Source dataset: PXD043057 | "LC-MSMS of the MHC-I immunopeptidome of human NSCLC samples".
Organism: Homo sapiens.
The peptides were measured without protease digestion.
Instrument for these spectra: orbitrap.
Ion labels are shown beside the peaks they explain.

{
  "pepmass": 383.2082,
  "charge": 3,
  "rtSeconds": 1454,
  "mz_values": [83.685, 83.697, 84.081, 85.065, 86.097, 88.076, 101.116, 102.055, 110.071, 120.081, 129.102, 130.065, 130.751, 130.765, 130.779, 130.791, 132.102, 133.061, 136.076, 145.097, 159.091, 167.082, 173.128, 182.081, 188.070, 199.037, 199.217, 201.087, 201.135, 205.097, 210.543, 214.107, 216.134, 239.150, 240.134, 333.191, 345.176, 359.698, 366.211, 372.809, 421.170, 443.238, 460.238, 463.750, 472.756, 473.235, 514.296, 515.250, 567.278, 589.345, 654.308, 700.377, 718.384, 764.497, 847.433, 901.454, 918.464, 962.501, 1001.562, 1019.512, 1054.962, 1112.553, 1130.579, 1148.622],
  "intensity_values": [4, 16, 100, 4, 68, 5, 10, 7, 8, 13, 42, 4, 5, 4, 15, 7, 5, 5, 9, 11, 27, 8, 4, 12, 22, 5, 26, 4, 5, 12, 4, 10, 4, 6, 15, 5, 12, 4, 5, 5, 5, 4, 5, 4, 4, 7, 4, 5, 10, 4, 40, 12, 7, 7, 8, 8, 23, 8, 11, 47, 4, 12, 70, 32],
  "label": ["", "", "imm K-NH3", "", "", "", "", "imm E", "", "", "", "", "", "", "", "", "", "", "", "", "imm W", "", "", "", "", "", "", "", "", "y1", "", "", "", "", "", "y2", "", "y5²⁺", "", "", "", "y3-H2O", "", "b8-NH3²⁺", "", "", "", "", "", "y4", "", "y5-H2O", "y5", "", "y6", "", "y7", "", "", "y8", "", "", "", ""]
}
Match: KTAEEKQKW
How sure: 99%
Formula: C51H82N14O16 | Calculated mass: 1146.6033 Da | Precursor mass error: -0.5 ppm | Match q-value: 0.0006 | Protein: Phosphatidylinositol 3,4,5-trisphosphate-dependent Rac exchanger 1 protein (PREX1, Q8TCU6) | Residues: 375-383 | Organism: Homo sapiens | Neutral mass: 1146.603 Da